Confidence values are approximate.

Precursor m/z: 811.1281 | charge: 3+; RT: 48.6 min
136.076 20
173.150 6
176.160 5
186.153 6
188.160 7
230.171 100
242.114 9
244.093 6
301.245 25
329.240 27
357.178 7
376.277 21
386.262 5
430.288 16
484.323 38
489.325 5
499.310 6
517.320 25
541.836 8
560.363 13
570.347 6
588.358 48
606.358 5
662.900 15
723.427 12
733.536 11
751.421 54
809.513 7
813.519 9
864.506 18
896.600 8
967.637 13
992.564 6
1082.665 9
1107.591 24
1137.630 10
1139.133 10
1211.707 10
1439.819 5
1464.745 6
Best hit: [TMT6plex]-VTSAYLQDIEDAYK[TMT6plex]K[TMT6plex] (very strong)
Modified residues: a TMT 6/10/11-plex tag on the N-terminus, a TMT 6/10/11-plex tag on K14 and a TMT 6/10/11-plex tag on K15
Molecular formula: C102[13C]12H182N21[15N]3O33
Theoretical neutral mass: 2430.3615 Da
Intensity explained: 89%
Bonds covered: 14 of 14
Residues the ladder does not order: none
Assignments: 136.076 imm Y; 230.171 whole tag; 244.093 int(QD); 301.245 a1; 329.240 b1; 357.178 int(LQD); 376.277 y1; 430.288 b2; 484.323 y4++; 489.325 a3; 499.310 b3-H2O; 517.320 b3; 541.836 y5++; 560.363 a4; 570.347 b4-H2O; 588.358 b4; 606.358 y6++; 662.900 y7++; 723.427 a5; 733.536 y2; 751.421 b5; 864.506 b6; 896.600 y3; 967.637 y4; 992.564 b7; 1082.665 y5; 1107.591 b8; 1211.707 y6; 1439.819 y8; 1464.745 b11

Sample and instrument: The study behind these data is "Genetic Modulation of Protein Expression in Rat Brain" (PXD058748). The sample under study is from Rattus norvegicus. The sample: material: whole brain. Protein cleavage by trypsin. Acquired on Orbitrap Fusion with HCD.